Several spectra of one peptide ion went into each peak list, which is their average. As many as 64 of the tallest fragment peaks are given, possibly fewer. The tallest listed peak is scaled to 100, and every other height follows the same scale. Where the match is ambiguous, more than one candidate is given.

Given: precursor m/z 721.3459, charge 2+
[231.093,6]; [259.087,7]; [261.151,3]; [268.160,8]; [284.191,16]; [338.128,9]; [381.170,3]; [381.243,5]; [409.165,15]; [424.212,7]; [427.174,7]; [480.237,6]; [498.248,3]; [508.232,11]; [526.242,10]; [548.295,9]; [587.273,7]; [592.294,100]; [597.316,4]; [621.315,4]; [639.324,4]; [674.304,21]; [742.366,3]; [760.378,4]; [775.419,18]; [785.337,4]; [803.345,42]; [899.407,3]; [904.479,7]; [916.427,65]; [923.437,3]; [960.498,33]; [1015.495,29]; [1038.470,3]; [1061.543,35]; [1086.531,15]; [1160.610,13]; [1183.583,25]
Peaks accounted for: {"261.151": "y2 +NK", "424.212": "y3 +Y", "587.273": "y4 +Y", "674.304": "y5 +S", "803.345": "y6 +E", "916.427": "y7 +I", "1015.495": "y8 +V", "1086.531": "y9 +A", "1183.583": "y10 +P", "592.294": "y10++", "259.087": "b2 +EE", "427.174": "b4 +PA", "526.242": "b5 +V", "639.324": "b6 +I", "785.337": "y6-H2O", "899.407": "y7-NH3", "338.128": "b3-H2O", "409.165": "b4-H2O", "508.232": "b5-H2O", "621.315": "b6-H2O", "231.093": "a2", "498.248": "a5", "268.160": "internal PAV", "284.191": "internal AVI", "381.243": "internal PAVI", "597.316": "internal PAVIES"}
Peptide: EEPAVIESYYNK
Certainty: high, 99%
Alternatives: none
Modifications: none
Residues the ladder does not order: N11-K12

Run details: This sample is of Zea mays origin. For these spectra the fragmentation method was CID.